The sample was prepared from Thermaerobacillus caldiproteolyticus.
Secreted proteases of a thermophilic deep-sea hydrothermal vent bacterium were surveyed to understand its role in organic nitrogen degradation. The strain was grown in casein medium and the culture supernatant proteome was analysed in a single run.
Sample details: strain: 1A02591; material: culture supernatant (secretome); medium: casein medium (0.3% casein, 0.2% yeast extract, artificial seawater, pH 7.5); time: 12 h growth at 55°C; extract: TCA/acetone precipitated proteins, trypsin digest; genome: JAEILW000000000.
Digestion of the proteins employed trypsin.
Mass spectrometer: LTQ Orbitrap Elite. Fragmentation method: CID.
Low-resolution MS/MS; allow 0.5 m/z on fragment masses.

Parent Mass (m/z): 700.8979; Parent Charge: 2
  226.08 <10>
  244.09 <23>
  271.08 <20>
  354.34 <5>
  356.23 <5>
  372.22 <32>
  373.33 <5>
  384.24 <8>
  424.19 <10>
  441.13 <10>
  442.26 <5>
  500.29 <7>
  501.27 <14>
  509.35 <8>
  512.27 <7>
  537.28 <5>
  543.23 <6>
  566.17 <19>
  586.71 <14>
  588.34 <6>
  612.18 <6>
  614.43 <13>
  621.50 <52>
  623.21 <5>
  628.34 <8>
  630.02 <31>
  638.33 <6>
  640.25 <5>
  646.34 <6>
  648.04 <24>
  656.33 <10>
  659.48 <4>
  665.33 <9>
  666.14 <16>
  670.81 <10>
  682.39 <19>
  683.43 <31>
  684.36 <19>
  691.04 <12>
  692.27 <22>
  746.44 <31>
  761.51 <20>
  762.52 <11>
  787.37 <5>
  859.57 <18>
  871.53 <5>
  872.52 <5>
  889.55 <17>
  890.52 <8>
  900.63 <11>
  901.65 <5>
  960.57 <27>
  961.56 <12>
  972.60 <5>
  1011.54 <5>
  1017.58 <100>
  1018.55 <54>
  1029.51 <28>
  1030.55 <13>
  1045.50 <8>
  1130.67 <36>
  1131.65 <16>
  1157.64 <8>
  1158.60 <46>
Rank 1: AAQIGAQFLEKPK [0.99]
PTMs: none; Chemical formula: C64H105N17O18; Calculated monoisotopic mass: 1399.7823 Da; Error: -0.8 ppm; Matched intensity: 60%; Cleavages seen: 11 of 12; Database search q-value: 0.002; Protein: Alanine dehydrogenase (HNR31_001177, A0A7V9Z5G0); Observed mass: 1399.781 Da; Cleavage: one end was not made by the enzyme; Order taken from the database: P12-K13
Assigned peaks: 226.08 = y(2)-H2O, 244.09 = y(2), 271.08 = b(3), 354.34 = y(3)-H2O, 356.23 = a(4), 372.22 = y(3), 373.33 = y(3) 13C, 384.24 = b(4), 424.19 = b(5)-NH3, 441.13 = b(5), 500.29 = y(9)-H2O++, 501.27 = y(4), 509.35 = y(9)++, 512.27 = b(6), 614.43 = y(5), 623.21 = b(7)-NH3, 630.02 = y(11)++, 640.25 = b(7), 665.33 = y(12)++, 761.51 = y(6), 762.52 = y(6) 13C, 787.37 = b(8), 871.53 = y(7)-H2O, 889.55 = y(7), 890.52 = y(7) 13C, 900.63 = b(9), 901.65 = b(9) 13C, 960.57 = y(8), 961.56 = y(8) 13C, 1011.54 = b(10)-H2O, 1017.58 = y(9), 1018.55 = y(9) 13C, 1029.51 = b(10), 1030.55 = b(10) 13C, 1130.67 = y(10), 1131.65 = y(10) 13C, 1157.64 = b(11)